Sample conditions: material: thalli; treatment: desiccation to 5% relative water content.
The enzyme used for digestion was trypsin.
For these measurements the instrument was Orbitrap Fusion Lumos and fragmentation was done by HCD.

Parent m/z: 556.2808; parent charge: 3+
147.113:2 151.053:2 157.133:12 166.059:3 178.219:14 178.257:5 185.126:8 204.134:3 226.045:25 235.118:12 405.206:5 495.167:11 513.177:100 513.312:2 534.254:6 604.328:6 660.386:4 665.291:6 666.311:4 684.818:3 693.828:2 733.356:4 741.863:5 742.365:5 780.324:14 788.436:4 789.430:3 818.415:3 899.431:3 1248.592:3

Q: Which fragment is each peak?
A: 147.113 = y1 +K, 204.134 = y2 +G, 405.206 = y4 +SN, 534.254 = y5 +E, 665.291 = y6 +M, 780.324 = y7 +D, 1248.592 = y11, 741.863 = y13^2 +PH, 185.126 = b2 +LA, 660.386 = b6, 788.436 = b7 +Q, 684.818 = y12-NH3^2, 666.311 = b12-H2O^2, 157.133 = a2, 742.365 = y13^2 iso1

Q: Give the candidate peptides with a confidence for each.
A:
1) LAPHIQQVDMESNGK | 99%

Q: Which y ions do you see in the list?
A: y1, y2, y4, y5, y6, y7, y11 and y13.